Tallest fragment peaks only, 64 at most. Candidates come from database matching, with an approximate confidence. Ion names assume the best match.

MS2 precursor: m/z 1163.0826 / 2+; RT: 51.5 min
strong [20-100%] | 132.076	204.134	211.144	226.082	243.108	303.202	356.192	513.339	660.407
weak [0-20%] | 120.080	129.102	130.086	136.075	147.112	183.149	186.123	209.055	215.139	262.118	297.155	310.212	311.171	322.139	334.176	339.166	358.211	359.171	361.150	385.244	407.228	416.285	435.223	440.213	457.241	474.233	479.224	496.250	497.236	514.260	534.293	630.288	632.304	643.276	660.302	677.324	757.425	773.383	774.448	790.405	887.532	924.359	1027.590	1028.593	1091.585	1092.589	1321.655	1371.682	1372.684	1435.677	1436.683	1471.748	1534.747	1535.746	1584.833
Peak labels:
y1 147.112
y2 204.134
y3 303.202
y4 416.285
y5 513.339
y6 660.407
y7 774.448
y8 887.532
y10 1091.585
y13 1435.677
y14 1534.747
b2 243.108
b3 356.192
b4 457.241
b5 514.260
b6 677.324
b7 790.405
y1-H2O 129.102
y1-NH3 130.086
y2-H2O 186.123
y7-NH3 757.425
y10-CH4SO 1027.590
y13-CH4SO 1371.682
b2-NH3 226.082
b3-NH3 339.166
b4-NH3 440.213
b5-H2O 496.250
b5-NH3 497.236
b6-NH3 660.302
b7-NH3 773.383
internal PI-CO 183.149
internal PI 211.144
internal IT 215.139
internal NF 262.118
internal PIV 310.212
internal TGY 322.139
internal GYL 334.176
internal FPI 358.211
internal NFP 359.171
internal ITGY 435.223
Imm-F 120.080
Imm-Y 136.075
y10-CH4SO iso1 1028.593
y10 iso1 1092.589
y13-CH4SO iso1 1372.684
y13 iso1 1436.683
y14 iso1 1535.746
Peptide: NQITGYLVDNDGM(ox)INFPIVGK via the M+1 peak
Estimated probability: 90%
Mods: oxidation on M13 | Explained intensity: 85% | Order not shown by the fragments: N1-Q2, D9-D11, G12-M13

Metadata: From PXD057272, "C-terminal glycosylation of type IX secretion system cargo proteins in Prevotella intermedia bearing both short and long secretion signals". Species: Prevotella intermedia ATCC 25611 = DSM 20706. Protein cleavage by trypsin. The instrument used was Orbitrap Fusion Lumos.